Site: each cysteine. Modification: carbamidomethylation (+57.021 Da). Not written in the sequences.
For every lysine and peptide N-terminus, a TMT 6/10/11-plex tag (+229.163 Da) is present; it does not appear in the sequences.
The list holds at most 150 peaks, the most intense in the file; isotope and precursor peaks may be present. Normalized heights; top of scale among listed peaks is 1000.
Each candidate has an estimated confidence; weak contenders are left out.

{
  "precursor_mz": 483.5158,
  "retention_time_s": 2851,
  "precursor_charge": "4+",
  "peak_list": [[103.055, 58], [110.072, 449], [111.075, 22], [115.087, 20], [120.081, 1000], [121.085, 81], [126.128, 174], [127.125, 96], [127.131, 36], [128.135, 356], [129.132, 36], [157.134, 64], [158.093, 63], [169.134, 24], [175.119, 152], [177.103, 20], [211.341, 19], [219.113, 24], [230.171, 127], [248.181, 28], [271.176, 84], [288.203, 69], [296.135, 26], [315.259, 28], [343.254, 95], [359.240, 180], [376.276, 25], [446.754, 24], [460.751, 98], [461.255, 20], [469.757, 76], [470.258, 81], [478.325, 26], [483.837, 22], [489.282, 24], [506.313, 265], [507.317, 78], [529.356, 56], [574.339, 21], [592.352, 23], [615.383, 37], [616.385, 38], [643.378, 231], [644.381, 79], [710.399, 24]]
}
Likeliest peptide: IYHHTGPVSGFFALR
Chance of being right: 99%
Mods: only the fixed ones
Theoretical neutral mass: 1930.0416 Da
Matched intensity: 90%
Bonds covered: 8 of 14
Species: Danio rerio
Neutral mass: 1930.034 Da
Residues the ladder does not order: H4-G6, P7-S9, G10-F12
Fragment annotation: 120.081 = F immonium, 110.072 = H immonium, 128.135 = reporter, 506.313 = b2, 643.378 = b3, 359.240 = y3, 126.128 = reporter, 175.119 = y1, 230.171 = intact tag, 460.751 = b6-H2O(2+), 127.125 = reporter, 343.254 = b1, 271.176 = y2-NH3, 470.258 = b6(2+) iso1, 121.085 = F immonium iso1, 644.381 = b3 iso1, 507.317 = b2 iso1, 469.757 = b6(2+), 288.203 = y2, 158.093 = y1-NH3, 615.383 = a3, 129.132 = reporter, 127.131 = reporter, 315.259 = a1, 478.325 = a2, 296.135 = int(HTG), 710.399 = y6, 489.282 = y4-NH3, 219.113 = int(FA), 111.075 = H immonium iso1, 461.255 = b6-H2O(2+) iso1

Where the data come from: This sample is of Danio rerio origin. Conditions of this sample: material: liver; time: 21 days exposure. Enzyme used for proteolysis: trypsin. Tandem mass spectra were obtained on Q Exactive.